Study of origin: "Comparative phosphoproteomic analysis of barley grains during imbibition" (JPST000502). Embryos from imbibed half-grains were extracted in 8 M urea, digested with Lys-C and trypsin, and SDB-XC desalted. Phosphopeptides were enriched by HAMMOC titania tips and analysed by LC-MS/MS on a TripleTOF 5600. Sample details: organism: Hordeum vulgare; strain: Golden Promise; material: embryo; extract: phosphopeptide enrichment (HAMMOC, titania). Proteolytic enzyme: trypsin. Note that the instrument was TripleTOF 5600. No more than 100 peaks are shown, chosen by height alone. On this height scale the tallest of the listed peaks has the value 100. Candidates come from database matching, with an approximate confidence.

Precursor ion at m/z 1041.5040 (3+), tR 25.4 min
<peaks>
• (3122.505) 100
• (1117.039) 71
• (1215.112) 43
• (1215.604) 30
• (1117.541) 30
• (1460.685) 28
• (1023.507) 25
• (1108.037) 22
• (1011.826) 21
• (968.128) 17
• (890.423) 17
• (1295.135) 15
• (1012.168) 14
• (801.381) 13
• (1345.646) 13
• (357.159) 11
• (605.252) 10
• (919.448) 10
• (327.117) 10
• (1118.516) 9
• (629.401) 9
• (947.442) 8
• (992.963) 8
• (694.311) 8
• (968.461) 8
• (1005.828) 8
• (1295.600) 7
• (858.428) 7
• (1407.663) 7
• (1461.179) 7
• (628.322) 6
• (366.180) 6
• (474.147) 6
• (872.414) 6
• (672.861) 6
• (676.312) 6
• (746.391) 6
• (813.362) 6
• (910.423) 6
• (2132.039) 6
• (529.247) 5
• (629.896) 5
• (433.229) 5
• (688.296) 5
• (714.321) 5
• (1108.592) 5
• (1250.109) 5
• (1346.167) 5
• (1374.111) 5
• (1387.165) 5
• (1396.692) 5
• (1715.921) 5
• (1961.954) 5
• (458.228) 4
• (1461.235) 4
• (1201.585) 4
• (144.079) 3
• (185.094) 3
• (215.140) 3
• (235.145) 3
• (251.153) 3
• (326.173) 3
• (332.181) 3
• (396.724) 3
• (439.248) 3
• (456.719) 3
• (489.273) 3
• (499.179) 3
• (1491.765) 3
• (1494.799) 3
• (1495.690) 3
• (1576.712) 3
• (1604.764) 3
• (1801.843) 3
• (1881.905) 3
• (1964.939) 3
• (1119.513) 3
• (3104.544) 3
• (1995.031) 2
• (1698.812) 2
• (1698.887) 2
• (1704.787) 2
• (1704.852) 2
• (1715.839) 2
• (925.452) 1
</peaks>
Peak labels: 332.18 (y3 +ELA); 433.23 (y4 +T); 694.31 (y6 +C[Carbamidomethyl]T); 890.42 (y8 +PV); 1407.66 (y13); 251.15 (b2 +IH); 366.18 (b3 +D); 529.25 (b4 +Y); 628.32 (b5 +V); 1118.52 (b10); 672.86 (b12++ +IL); 1491.77 (b13 +F); 746.39 (b13++); 1715.84 (b15 +SH); 858.43 (b15++); 992.96 (b18++ +PGD); 2132.04 (b19 +F); 1117.04 (b20++ +T); 1215.11 (b22++ +PV); 1295.14 (b23++ +C[Carbamidomethyl]); 1345.65 (b24++ +T); 1460.69 (b26++ +TE); 676.31 (y6-H2O); 872.41 (y8-H2O); 1698.81 (b15-NH3); 1108.04 (b20-H2O++); 1387.17 (b25-H2O++); 3122.51 (precursor); 357.16 (internal-PVC[Carbamidomethyl]); 688.30 (internal-PVC[Carbamidomethyl]TTE); 1117.54 (b20++ isotope); 1119.51 (b10 isotope); 1215.60 (b22++ isotope); 1461.18 (b26++ isotope)
Leading candidate: IHDYVGNGYVILFSHPGDFTPVC[Carbamidomethyl]TTELA (confident)
Modified residues: carbamidomethylation on C23
Molecular formula: C143H208N34O43S
Calculated mass: 3121.4855 Da
Precursor error: +1.5 ppm
Share of listed intensity explained: 63%
Cleavages seen: 16 of 27
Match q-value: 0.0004
Specificity: one end was not made by the enzyme